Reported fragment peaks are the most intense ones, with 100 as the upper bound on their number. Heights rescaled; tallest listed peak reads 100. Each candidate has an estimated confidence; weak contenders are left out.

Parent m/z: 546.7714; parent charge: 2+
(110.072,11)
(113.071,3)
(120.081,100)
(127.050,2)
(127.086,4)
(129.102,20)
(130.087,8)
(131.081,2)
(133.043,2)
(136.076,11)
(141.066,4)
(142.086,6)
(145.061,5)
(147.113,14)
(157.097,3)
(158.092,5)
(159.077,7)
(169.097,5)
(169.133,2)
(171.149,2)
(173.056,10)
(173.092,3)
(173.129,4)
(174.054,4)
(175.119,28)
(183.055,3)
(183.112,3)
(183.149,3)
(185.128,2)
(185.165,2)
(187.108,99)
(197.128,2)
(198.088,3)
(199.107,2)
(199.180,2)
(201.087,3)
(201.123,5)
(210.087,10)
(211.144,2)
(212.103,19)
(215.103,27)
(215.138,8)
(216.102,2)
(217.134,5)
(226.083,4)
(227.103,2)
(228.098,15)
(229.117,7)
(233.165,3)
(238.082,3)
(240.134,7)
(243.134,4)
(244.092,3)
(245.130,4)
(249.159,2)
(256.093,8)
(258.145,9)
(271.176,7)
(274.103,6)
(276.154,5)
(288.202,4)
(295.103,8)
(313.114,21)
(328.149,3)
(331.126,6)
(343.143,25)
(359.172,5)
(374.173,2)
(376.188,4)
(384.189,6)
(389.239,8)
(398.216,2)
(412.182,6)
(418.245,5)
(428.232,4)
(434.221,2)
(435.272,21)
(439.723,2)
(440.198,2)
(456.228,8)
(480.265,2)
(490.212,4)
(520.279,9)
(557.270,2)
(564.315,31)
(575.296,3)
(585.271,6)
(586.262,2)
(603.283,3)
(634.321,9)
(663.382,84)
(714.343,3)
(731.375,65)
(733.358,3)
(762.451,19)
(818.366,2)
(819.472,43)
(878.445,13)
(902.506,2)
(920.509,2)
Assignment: DVFPNMLEK
Conf.: 0.99
Calculated mass: 1091.5321 Da; Share of listed intensity explained: 44%; Cleavages seen: 7 of 8; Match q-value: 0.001; Observed mass: 1091.528 Da; Order not shown by the fragments: D1-V2
Assigned peaks:
120.08: immonium F
129.10: y1-H2O
130.09: y1-NH3
147.11: y1
187.11: a2
215.10: b2
258.15: y2-H2O
276.15: y2
343.14: internal PNM
359.17: internal FPN
374.17: internal MLE
389.24: y3
439.72: y7++
456.23: internal PNML
490.21: internal FPNM
520.28: y4
585.27: internal PNMLE
634.32: y5
714.34: y6-NH3
731.38: y6
878.45: y7

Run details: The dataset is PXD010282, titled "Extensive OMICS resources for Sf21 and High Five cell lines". Species in the dataset: Spodoptera frugiperda and Trichoplusia ni. Conditions of this sample: strain: Sf21; material: cells; extract: tryptic peptides, high pH reversed-phase prefractionated; method: MaxQuant Andromeda peak list, HCD FTMS. The protein sample was treated with trypsin for digestion. Where isotope peaks gave a fragment's charge, it was converted to its singly charged m/z.